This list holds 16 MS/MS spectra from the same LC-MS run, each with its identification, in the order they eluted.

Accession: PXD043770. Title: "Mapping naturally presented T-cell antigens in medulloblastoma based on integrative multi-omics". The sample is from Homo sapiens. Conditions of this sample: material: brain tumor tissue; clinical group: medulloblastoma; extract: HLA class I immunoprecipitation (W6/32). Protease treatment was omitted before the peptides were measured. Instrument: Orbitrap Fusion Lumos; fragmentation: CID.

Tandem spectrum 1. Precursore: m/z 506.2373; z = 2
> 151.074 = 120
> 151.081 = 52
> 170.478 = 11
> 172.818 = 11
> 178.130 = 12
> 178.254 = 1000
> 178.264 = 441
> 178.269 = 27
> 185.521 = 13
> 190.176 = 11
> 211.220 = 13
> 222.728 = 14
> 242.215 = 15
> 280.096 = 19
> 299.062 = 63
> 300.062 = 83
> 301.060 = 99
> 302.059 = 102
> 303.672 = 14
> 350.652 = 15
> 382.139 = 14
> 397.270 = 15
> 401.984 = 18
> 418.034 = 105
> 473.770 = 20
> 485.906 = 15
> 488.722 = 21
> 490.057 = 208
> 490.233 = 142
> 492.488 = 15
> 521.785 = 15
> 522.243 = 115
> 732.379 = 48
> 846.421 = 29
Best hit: AQHGQPLNM[+15.9949]
Estimated confidence: fairly confident, 90%
PTMs: oxidation on M9; Formula: C41H66N14O14S; Intensity explained: 12%; Source protein: Histone acetyltransferase p300 (EP300, Q09472); Species: Homo sapiens
Fragment ions: 490.233 y4, 522.243 b5, 732.379 b7, 846.421 b8, 280.096 y2

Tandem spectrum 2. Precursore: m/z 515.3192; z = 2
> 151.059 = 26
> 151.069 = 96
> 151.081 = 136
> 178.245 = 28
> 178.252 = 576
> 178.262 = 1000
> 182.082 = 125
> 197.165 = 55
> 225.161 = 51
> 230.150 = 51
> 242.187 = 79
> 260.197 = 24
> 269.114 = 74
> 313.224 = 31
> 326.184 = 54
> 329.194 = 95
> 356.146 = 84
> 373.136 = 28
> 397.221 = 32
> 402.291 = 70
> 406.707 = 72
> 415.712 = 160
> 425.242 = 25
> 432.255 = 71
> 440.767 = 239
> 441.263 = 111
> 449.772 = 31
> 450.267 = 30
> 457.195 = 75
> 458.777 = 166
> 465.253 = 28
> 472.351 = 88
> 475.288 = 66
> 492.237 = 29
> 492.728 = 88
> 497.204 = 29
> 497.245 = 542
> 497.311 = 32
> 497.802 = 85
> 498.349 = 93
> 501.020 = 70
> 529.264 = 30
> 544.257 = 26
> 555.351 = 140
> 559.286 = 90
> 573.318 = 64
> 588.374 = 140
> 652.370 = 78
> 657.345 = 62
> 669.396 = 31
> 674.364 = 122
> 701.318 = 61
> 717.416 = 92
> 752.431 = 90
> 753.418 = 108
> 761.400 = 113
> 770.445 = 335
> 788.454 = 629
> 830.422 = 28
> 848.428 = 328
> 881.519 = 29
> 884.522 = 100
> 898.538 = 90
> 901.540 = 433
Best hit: KIAELNTKL
Estimated confidence: confident, 99%
PTMs: none; Formula: C46H84N12O14; Intensity explained: 35%; Source protein: Dystonin (DST, Q03001); Species: Homo sapiens
Fragment ions: 788.454 y7, 901.540 y8, 770.445 b7, 440.767 b8-H2O^2, 555.351 b5, 588.374 y5, 441.263 b8-NH3^2, 753.418 b7-NH3, 717.416 y6, 752.431 b7-H2O, 898.538 b8, 242.187 b2, 652.370 b6-NH3, 475.288 y4, 225.161 b2-NH3, 449.772 b8^2, 669.396 b6, 313.224 b3, 881.519 b8-NH3, 425.242 b4-NH3, 260.197 y2

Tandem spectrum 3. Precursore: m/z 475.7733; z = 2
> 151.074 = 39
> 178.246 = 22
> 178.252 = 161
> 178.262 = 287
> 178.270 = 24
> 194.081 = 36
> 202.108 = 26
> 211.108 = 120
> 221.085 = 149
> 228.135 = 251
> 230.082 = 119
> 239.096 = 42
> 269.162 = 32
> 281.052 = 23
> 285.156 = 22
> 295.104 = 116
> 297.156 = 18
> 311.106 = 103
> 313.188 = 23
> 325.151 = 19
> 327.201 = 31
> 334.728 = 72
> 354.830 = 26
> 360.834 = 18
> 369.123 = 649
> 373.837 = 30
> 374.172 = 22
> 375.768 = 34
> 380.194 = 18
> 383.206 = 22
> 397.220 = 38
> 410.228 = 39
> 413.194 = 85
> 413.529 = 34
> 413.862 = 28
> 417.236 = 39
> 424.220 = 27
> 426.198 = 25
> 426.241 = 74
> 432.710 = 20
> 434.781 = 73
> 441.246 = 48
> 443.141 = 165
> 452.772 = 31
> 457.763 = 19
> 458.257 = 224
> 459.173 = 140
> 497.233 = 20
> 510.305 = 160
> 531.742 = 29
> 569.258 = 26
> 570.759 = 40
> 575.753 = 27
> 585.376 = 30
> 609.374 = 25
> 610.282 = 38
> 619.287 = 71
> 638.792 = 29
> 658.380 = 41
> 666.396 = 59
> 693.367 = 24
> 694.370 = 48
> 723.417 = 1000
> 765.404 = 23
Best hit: VQGGVIQHI
Estimated confidence: confident, 99%
PTMs: none; Formula: C42H71N13O12; Intensity explained: 37%; Source protein: Lysosomal cholesterol signaling protein (GPR155, Q7Z3F1); Species: Homo sapiens
Fragment ions: 723.417 y7, 228.135 b2, 510.305 y4, 211.108 b2-NH3, 426.241 y8^2, 666.396 y6, 441.246 b5, 410.228 b8^2, 397.220 y3, 269.162 y2, 327.201 internal GGVI, 424.220 b5-NH3, 609.374 y5, 285.156 b3, 325.151 b4-NH3, 380.194 y3-NH3

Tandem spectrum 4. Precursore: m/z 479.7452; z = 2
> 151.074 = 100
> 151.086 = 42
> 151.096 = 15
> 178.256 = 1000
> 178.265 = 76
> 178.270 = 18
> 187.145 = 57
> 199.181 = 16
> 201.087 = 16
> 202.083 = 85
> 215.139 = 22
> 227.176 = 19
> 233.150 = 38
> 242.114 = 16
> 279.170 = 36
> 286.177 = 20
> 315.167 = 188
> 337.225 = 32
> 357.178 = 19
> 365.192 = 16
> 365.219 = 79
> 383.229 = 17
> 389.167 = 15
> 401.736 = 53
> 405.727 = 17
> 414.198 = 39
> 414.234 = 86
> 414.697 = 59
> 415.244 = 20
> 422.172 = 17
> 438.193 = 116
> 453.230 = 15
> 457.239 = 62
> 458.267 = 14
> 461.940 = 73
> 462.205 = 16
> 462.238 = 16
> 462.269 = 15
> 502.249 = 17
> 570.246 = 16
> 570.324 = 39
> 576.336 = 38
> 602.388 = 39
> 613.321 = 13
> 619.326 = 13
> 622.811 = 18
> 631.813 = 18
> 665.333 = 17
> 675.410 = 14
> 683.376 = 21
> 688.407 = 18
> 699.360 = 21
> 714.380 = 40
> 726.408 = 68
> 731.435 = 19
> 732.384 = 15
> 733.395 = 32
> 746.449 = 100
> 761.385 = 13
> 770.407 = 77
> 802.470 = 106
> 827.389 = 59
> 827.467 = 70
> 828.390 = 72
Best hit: STAELTSHL
Estimated confidence: fairly confident, 90%
PTMs: none; Formula: C40H67N11O16; Intensity explained: 10%; Source protein: Zinc finger protein 462 (ZNF462, Q96JM2); Species: Homo sapiens
Fragment ions: 770.407 y7, 457.239 y4, 827.389 b8, 570.324 y5, 414.198 b8^2, 699.360 y6, 502.249 b5, 242.114 b3-H2O, 389.167 b4

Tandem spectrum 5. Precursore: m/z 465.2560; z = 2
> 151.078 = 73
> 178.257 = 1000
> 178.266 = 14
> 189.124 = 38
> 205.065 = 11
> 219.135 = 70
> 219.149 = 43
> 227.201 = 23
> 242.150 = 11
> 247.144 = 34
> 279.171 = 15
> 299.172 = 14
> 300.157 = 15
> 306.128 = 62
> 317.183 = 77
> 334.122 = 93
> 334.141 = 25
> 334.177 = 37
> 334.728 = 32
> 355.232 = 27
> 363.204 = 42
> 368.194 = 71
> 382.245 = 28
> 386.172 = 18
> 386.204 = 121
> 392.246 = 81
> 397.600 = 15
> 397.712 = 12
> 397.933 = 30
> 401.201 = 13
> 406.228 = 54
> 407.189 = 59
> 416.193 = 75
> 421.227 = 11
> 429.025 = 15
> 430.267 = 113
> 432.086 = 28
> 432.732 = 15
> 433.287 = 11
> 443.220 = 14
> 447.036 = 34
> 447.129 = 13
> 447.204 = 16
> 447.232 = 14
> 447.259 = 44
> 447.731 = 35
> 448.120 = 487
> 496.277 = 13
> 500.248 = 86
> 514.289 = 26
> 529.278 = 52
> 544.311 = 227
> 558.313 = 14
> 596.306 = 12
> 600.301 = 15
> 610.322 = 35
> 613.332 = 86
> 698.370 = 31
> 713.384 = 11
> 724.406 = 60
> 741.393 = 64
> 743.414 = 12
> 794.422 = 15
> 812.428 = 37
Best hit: GQTVNLQAV
Estimated confidence: confident, 99%
PTMs: none; Formula: C39H68N12O14; Intensity explained: 25%; Source protein: DNA-directed RNA polymerase I subunit RPA1 (POLR1A, O95602); Species: Homo sapiens
Fragment ions: 544.311 y5, 386.204 b4, 430.267 y4, 613.332 b6, 500.248 b5, 317.183 y3, 368.194 b4-H2O, 741.393 b7, 189.124 y2, 812.428 b8, 794.422 b8-H2O, 300.157 y3-NH3, 299.172 y3-H2O, 596.306 b6-NH3

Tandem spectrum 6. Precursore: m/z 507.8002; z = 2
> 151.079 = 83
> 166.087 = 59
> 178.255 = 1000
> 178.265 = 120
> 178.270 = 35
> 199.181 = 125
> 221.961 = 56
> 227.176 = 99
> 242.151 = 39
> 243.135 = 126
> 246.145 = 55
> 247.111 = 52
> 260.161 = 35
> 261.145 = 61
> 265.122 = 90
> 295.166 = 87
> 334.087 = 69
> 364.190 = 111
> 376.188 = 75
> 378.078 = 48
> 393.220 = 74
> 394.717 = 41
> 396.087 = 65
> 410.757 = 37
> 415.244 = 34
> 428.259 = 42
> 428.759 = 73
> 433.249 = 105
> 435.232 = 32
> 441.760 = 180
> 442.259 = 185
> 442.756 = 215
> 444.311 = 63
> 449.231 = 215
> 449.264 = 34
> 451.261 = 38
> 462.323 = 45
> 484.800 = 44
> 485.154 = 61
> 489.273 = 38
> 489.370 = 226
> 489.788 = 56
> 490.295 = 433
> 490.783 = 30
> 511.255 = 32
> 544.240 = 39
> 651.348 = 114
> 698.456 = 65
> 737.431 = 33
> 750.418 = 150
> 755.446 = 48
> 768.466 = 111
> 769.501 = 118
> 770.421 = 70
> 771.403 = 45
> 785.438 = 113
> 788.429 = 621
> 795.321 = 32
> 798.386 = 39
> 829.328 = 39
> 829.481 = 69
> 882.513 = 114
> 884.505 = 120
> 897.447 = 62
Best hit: LLSGRLDQL
Estimated confidence: confident, 99%
PTMs: none; Formula: C44H79N13O14; Intensity explained: 24%; Source protein: Leucine-rich repeat-containing protein 14 (LRRC14, Q15048); Species: Homo sapiens
Fragment ions: 788.429 y7, 442.259 b8^2, 243.135 y2-NH3, 199.181 a2, 433.249 b8-H2O^2, 227.176 b2, 770.421 y7-H2O, 755.446 b7, 771.403 y7-NH3, 394.717 y7^2, 242.151 y2-H2O, 451.261 y8^2, 260.161 y2, 737.431 b7-H2O

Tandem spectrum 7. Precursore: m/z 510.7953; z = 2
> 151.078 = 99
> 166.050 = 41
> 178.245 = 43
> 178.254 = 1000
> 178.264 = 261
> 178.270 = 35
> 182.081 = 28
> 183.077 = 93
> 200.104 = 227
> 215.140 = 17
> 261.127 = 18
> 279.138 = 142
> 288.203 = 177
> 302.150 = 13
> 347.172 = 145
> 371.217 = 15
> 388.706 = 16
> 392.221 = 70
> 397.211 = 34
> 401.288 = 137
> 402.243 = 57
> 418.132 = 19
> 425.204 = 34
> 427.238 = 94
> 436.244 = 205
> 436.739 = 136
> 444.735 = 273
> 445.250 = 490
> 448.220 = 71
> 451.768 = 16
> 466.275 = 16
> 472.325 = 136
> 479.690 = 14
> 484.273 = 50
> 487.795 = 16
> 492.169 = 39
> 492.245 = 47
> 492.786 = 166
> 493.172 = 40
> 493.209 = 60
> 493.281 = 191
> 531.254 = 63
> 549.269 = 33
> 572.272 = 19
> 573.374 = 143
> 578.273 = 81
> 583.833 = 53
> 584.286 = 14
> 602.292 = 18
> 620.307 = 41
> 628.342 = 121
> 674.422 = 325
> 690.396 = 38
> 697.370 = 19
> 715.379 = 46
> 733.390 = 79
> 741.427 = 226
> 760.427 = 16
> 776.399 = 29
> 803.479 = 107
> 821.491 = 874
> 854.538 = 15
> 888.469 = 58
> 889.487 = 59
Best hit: AQFTTALRL
Estimated confidence: confident, 99%
PTMs: none; Formula: C46H77N13O13; Intensity explained: 51%; Source protein: MAU2 chromatid cohesion factor homolog (MAU2, Q9Y6X3); Species: Homo sapiens
Fragment ions: 821.491 y7, 445.250 b8^2, 674.422 y6, 200.104 b2, 436.244 b8-H2O^2, 288.203 y2, 347.172 b3, 573.374 y5, 401.288 y3, 436.739 b8-NH3^2, 472.325 y4, 803.479 y7-H2O, 183.077 b2-NH3, 733.390 b7, 448.220 b4, 531.254 b5-H2O, 889.487 b8, 402.243 y7-H2O^2, 715.379 b7-H2O, 620.307 b6, 549.269 b5, 602.292 b6-H2O, 466.275 y8-H2O^2

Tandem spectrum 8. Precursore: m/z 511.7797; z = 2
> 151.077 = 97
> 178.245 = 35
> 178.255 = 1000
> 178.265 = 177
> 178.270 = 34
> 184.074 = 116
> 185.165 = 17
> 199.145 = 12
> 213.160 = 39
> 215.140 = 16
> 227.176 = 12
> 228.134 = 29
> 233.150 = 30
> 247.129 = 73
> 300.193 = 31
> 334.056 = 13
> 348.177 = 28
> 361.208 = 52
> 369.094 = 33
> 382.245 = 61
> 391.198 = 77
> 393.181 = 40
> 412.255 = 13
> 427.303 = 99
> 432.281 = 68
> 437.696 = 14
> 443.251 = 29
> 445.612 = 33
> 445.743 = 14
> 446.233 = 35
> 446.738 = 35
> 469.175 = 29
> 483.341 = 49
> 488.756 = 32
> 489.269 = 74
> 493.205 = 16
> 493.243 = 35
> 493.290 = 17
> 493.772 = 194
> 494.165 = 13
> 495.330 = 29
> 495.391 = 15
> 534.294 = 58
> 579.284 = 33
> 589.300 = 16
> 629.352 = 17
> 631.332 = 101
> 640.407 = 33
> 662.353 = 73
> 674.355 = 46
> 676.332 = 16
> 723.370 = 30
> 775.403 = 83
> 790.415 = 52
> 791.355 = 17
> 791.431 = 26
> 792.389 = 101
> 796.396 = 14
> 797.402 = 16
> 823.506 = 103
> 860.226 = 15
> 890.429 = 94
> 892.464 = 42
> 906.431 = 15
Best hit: VLSSFQQTL
Estimated confidence: fairly confident, 90%
PTMs: none; Formula: C46H75N11O15; Intensity explained: 15%; Source protein: Protein-associating with the carboxyl-terminal domain of ezrin (SCYL3, Q8IZE3); Species: Homo sapiens
Fragment ions: 792.389 y7-H2O, 489.269 y4, 662.353 b6, 534.294 b5, 361.208 y3, 790.415 b7, 213.160 b2, 300.193 b3, 723.370 y6, 233.150 y2, 185.165 a2, 215.140 y2-H2O

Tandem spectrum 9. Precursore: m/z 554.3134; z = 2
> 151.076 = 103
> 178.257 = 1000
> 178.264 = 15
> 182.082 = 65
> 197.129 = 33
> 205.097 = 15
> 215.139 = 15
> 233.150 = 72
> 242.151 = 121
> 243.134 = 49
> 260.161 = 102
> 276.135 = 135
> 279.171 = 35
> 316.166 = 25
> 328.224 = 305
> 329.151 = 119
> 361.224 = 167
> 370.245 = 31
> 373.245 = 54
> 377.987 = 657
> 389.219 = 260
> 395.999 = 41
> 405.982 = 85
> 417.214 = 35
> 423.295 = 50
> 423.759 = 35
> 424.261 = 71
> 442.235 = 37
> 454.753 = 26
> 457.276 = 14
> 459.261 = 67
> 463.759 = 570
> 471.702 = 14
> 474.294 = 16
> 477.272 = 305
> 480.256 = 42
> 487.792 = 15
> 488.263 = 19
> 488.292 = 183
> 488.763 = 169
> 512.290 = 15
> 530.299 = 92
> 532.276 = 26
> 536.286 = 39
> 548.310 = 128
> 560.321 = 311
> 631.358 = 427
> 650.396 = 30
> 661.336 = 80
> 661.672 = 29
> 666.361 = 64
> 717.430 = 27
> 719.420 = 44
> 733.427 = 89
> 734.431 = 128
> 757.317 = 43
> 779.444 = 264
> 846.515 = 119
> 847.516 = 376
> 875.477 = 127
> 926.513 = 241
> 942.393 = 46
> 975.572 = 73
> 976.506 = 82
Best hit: KQFGVAPFTI
Estimated confidence: fairly confident, 90%
PTMs: none; Formula: C54H82N12O13; Intensity explained: 23%; Source protein: Collagen alpha-3(VI) chain (COL6A3, P12111); Species: Homo sapiens
Fragment ions: 631.358 b6, 560.321 b5, 477.272 y4, 488.763 b9^2, 548.310 y5, 875.477 b8, 530.299 y5-H2O, 233.150 y2, 459.261 y4-H2O, 480.256 b9-NH3^2, 417.214 internal APFT, 316.166 internal APF, 215.139 y2-H2O

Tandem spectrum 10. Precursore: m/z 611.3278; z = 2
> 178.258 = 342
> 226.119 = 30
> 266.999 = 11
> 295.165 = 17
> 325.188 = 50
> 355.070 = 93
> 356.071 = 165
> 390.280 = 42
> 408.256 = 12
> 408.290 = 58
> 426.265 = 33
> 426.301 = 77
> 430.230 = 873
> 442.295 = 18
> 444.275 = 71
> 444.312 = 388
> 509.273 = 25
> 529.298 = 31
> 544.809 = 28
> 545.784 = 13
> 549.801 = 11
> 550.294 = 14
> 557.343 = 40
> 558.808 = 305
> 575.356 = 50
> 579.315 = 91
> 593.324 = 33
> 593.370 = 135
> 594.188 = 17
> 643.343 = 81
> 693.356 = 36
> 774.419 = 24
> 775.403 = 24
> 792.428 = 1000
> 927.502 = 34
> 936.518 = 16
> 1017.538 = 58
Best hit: DLGPPVNVPQVS
Estimated confidence: fairly confident, 90%
PTMs: none; Formula: C54H88N14O18; Intensity explained: 53%; Source protein: AP-2 complex subunit beta (AP2B1, P63010); Species: Homo sapiens
Fragment ions: 792.428 b8, 430.230 y4, 579.315 b6, 643.343 y6, 1017.538 b10, 325.188 internal VPQ, 693.356 b7, 529.298 y5, 226.119 internal PQ, 775.403 b8-NH3, 774.419 b8-H2O, 936.518 y9

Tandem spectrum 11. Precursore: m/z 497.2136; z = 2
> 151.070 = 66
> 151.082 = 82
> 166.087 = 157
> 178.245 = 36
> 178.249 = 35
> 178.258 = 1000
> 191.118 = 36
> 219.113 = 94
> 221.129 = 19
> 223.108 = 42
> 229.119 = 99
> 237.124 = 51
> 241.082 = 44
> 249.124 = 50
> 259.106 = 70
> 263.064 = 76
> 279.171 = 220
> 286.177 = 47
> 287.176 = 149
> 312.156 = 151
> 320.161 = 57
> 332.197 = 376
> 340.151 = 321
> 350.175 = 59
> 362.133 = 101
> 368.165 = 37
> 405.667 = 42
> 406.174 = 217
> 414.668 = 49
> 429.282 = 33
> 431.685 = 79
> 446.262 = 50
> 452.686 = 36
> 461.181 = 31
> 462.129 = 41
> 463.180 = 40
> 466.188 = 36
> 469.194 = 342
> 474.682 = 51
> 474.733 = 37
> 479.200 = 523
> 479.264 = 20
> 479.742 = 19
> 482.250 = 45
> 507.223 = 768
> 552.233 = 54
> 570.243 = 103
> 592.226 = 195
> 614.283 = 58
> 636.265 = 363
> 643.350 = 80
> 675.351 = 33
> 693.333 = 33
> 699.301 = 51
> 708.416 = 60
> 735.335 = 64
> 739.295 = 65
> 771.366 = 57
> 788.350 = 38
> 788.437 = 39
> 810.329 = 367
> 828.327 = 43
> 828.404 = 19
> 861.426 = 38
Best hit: FLDCFMAF
Estimated confidence: confident, 98%
PTMs: none; Formula: C48H64N8O11S2; Intensity explained: 17%; Source protein: 24-hydroxycholesterol 7-alpha-hydroxylase (CYP39A1, Q9NYL5); Species: Homo sapiens
Fragment ions: 479.200 b4, 810.329 b7-H2O, 166.087 y1, 219.113 y2-H2O, 739.295 b6-H2O, 237.124 y2, 368.165 y3, 461.181 b4-H2O

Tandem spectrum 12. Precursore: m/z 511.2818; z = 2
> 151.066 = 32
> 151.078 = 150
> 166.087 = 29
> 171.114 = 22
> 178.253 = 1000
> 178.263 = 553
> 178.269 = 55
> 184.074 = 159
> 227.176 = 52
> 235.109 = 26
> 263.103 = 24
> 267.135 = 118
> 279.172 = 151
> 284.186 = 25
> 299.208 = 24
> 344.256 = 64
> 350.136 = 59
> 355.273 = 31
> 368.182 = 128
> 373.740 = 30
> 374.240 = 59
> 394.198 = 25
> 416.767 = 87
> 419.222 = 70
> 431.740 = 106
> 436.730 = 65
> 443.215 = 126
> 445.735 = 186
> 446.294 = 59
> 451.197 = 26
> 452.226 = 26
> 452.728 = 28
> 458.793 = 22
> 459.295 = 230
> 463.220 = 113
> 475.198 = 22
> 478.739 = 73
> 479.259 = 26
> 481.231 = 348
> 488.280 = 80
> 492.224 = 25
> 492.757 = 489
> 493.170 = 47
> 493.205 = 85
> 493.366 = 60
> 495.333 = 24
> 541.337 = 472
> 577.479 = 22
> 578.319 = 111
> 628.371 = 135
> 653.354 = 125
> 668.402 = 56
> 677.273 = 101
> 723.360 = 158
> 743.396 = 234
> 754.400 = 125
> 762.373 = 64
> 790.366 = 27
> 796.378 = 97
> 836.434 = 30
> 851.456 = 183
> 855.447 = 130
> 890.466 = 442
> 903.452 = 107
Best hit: GLKELSDFL
Estimated confidence: confident, 99%
PTMs: none; Formula: C47H76N10O15; Intensity explained: 33%; Source protein: eIF5-mimic protein 1 (BZW2, Q9Y6E2); Species: Homo sapiens
Fragment ions: 541.337 b5, 890.466 b8, 481.231 y4, 743.396 b7, 445.735 b8^2, 851.456 y7, 723.360 y6, 279.172 y2, 628.371 b6, 463.220 y4-H2O, 436.730 b8-H2O^2, 350.136 internal SDF, 394.198 y3, 299.208 b3, 171.114 b2
Probably co-isolated: VEVDPITTF, charge 2, m/z 510.77; its peaks: 166.087 y1, 267.135 y2, 368.182 y3, 443.215 b4, 578.319 y5, 653.354 b6, 754.400 b7, 855.447 b8

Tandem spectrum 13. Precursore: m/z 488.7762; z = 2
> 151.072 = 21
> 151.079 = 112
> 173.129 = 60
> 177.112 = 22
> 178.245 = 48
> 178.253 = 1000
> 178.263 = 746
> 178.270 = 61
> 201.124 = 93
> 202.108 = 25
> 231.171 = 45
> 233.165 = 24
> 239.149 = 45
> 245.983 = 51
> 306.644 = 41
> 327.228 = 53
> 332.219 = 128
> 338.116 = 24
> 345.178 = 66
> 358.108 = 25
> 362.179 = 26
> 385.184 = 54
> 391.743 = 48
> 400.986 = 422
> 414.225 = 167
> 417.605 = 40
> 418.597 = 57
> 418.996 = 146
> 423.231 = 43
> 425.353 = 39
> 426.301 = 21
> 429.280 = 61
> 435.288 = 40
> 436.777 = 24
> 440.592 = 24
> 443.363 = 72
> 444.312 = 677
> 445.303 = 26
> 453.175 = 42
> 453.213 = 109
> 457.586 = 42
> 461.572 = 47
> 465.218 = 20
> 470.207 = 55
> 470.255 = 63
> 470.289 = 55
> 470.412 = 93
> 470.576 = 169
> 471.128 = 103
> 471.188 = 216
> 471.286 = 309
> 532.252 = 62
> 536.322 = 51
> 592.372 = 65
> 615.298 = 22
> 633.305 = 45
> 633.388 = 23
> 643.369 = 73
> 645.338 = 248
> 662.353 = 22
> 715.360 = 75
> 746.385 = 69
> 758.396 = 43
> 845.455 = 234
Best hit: AQGQFLTVI
Estimated confidence: fairly confident, 90%
PTMs: none; Formula: C45H73N11O13; Intensity explained: 13%; Source protein: Serine-protein kinase ATM (ATM, Q13315); Species: Homo sapiens
Fragment ions: 645.338 b6, 845.455 b8, 332.219 y3, 746.385 b7, 592.372 y5, 532.252 b5, 385.184 b4, 231.171 y2, 445.303 y4

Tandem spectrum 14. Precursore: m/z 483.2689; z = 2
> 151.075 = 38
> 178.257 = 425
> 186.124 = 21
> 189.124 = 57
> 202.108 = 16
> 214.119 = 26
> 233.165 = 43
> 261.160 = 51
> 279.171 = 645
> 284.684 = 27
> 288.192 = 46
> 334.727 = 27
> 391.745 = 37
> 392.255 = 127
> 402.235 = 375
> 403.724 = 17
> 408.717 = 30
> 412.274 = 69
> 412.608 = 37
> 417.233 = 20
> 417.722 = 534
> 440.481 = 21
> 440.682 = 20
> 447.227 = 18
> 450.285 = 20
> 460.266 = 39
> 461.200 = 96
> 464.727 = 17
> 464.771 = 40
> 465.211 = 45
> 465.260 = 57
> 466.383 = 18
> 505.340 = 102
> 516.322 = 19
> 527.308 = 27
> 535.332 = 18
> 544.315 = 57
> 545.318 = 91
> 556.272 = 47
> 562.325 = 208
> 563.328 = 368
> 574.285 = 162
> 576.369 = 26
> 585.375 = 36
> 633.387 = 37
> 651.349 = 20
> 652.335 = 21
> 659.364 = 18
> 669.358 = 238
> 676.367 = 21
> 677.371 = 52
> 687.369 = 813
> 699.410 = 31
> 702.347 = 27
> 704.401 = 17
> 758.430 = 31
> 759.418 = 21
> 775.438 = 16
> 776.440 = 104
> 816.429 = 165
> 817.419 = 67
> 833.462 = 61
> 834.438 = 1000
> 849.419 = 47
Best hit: TQSGSLLFI
Estimated confidence: fairly confident, 95%
PTMs: none; Formula: C44H72N10O14; Intensity explained: 49%; Source protein: Serpin H1 (SERPINH1, P50454); Species: Homo sapiens
Fragment ions: 834.438 b8, 687.369 b7, 279.171 y2, 669.358 b7-H2O, 816.429 b8-H2O, 574.285 b6, 392.255 y3, 505.340 y4, 461.200 b5, 817.419 b8-NH3, 556.272 b6-H2O
Probably co-isolated: FLSTINVGL, charge 2, m/z 482.28; its peaks: 189.124 y2, 261.160 b2, 288.192 y3, 402.235 y4, 562.325 b5, 676.367 b6, 775.438 b7

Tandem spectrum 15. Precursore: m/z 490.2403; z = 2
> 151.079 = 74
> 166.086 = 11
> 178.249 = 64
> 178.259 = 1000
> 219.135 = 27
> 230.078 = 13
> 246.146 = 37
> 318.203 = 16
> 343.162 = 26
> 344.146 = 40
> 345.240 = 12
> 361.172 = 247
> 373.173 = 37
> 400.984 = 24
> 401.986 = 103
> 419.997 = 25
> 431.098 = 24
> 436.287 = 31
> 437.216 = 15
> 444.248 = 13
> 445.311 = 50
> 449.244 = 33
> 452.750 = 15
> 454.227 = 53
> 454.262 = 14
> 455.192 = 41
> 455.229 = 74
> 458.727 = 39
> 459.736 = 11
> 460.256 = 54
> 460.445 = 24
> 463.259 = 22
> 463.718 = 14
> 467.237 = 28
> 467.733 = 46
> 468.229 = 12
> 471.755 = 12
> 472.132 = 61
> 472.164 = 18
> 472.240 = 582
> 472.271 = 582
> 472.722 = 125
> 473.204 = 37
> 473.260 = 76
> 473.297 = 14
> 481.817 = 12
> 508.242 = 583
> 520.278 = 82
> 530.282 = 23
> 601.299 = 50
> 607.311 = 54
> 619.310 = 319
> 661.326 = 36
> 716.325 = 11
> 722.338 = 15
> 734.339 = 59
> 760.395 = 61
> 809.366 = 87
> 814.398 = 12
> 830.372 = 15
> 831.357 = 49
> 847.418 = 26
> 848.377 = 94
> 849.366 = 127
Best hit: GLSDVFDNL
Estimated confidence: confident, 99%
PTMs: none; Formula: C43H66N10O16; Intensity explained: 43%; Source protein: Golgi-specific brefeldin A-resistance guanine nucleotide exchange factor 1 (GBF1, Q92538); Species: Homo sapiens
Fragment ions: 508.242 y4, 472.240 b5, 619.310 b6, 361.172 y3, 848.377 b8, 809.366 y7, 734.339 b7, 607.311 y5, 454.227 b5-H2O, 601.299 b6-H2O, 831.357 b8-NH3, 344.146 y3-NH3, 373.173 b4, 246.146 y2, 343.162 y3-H2O, 830.372 b8-H2O, 722.338 y6, 444.248 a5, 230.078 internal DN, 716.325 b7-H2O

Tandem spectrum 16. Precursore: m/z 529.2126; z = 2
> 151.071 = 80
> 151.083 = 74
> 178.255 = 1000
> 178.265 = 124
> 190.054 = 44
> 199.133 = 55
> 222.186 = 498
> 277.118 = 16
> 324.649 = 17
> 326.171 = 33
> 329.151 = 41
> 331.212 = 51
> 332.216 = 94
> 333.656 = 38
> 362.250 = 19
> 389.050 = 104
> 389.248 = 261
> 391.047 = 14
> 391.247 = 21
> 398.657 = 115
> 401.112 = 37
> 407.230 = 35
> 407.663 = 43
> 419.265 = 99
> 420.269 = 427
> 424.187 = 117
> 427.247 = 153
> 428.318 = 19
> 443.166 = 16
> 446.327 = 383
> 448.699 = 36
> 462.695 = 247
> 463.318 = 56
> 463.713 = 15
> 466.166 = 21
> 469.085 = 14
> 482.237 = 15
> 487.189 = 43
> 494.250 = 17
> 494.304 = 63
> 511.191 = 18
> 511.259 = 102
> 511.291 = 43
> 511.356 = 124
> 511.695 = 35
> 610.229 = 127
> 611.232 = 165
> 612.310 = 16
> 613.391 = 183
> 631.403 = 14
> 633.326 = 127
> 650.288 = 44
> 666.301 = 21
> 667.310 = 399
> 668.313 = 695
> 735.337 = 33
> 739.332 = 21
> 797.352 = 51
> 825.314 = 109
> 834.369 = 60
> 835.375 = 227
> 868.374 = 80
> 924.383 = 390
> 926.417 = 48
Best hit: [+42.0106]-M[+15.9949]EFPFDVD
Estimated confidence: fairly confident, 90%
PTMs: acetylation on the N-terminus and oxidation on M1; Formula: C48H64N8O17S; Intensity explained: 9%; Source protein: Alpha-tubulin N-acetyltransferase 1 (ATAT1, Q5SQI0); Species: Homo sapiens
Fragment ions: 924.383 b7, 825.314 b6, 868.374 y7, 190.054 b1, 466.166 b3, 739.332 y6